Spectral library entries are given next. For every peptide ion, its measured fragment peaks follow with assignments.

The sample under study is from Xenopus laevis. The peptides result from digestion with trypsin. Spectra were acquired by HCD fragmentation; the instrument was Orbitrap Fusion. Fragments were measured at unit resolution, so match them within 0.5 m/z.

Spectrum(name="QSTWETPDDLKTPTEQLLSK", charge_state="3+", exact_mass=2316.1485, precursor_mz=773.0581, data=[
    (129.03,99,"y1-H2O"),
    (130.04,27),
    (136.01,100),
    (147.15,42,"y1"),
    (159.05,52,"W immonium"),
    (199.09,25,"b2-NH3"),
    (213.00,21),
    (216.09,24,"b2"),
    (226.22,23),
    (234.11,36,"y2"),
    (244.15,57),
    (258.03,22),
    (300.16,29,"b3-NH3"),
    (318.15,19),
    (328.18,28),
    (336.13,16),
    (345.16,18),
    (371.03,25),
    (440.31,19),
    (441.15,34),
    (457.10,20),
    (458.18,49,"y8++ or y12+++"),
    (473.21,20),
    (486.17,21,"b4-NH3"),
    (530.26,17),
    (554.33,17),
    (573.07,19,"y10++"),
    (577.32,34),
    (580.24,16),
    (594.52,21),
    (622.99,25),
    (629.15,20),
    (662.04,17),
    (670.20,25),
    (682.61,18),
    (692.92,17,"b12-H2O++"),
    (742.26,38),
    (767.42,30,"precursor-H2O+++"),
    (792.97,41,"y14++"),
    (843.55,25,"y15++"),
    (844.46,24),
    (860.53,21),
    (863.26,20),
    (869.16,25),
    (898.73,22),
    (915.48,47,"y8"),
    (916.43,48),
    (942.57,27),
    (961.13,25),
    (962.31,33),
    (964.25,35),
    (1000.57,24),
    (1001.53,21),
    (1016.52,20,"y9"),
    (1023.44,37),
    (1052.91,27),
    (1077.28,23),
    (1103.38,20),
    (1127.55,13),
    (1156.41,12),
    (1157.54,14),
    (1173.35,12,"b10"),
    (1182.51,17),
    (1240.27,17)
])
Confidence: firm